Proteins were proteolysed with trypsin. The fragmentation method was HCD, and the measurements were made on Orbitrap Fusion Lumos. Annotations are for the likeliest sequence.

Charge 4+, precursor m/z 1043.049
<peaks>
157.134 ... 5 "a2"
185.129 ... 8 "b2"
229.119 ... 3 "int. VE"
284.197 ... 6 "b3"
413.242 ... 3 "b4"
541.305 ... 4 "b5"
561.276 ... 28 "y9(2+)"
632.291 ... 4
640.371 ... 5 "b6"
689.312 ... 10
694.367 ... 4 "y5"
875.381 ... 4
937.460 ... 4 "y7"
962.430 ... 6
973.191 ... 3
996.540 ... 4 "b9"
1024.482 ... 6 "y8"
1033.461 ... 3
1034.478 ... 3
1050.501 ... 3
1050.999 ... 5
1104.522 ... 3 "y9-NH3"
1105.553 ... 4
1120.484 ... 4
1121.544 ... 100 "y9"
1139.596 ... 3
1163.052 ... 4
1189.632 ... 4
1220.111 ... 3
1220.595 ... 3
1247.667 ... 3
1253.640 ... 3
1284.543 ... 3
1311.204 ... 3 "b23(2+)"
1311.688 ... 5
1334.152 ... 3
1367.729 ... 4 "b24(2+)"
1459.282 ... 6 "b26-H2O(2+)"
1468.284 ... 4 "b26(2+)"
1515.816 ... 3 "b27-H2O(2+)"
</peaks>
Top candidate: ALVEQVDQLLTDYEIKDGHVILQLNSIPSNEFLC(cam)VR
Confidence: 90%
Other possibilities: none
Formula: C185H298N48O59S; Calculated monoisotopic mass: 4168.1514 Da; Cleavages seen: 13 of 35